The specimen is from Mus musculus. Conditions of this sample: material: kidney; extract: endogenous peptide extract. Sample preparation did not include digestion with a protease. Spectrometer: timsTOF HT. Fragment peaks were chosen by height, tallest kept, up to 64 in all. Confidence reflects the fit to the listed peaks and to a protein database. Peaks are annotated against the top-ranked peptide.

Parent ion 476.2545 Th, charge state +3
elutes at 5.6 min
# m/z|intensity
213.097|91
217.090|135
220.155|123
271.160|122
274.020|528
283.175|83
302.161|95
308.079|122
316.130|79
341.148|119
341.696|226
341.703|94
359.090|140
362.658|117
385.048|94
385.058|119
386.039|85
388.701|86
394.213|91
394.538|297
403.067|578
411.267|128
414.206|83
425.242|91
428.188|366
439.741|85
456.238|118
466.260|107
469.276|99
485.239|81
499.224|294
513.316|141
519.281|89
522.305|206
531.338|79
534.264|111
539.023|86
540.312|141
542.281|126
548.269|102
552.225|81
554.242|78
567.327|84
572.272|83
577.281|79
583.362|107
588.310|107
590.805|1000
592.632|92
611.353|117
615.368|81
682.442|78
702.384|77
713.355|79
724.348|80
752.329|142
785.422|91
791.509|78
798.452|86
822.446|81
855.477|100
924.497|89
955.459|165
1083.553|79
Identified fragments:
  213.097 y2 +GH
  428.188 y4 +SQ
  499.224 y5 +A
  955.459 y10
  1083.553 y11 +K
  542.281 y11^2
  590.805 y12^2 +P
  752.329 y8-H2O
  283.175 PKG internal
  540.312 PKGKE internal
  611.353 PKGKEA internal
Proposed sequence: FVPKGKEAAASQGH - 90%
Elemental formula: C63H99N19O19
Theoretical neutral mass: 1425.7365 Da
Precursor error: +3.6 ppm
Explained intensity: 29%
Bonds covered: 6 of 13
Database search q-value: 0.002
Taxon: Mus musculus
Observed mass: 1425.742 Da
Order taken from the database: F1-V2, G5-A9, S11-Q12, G13-H14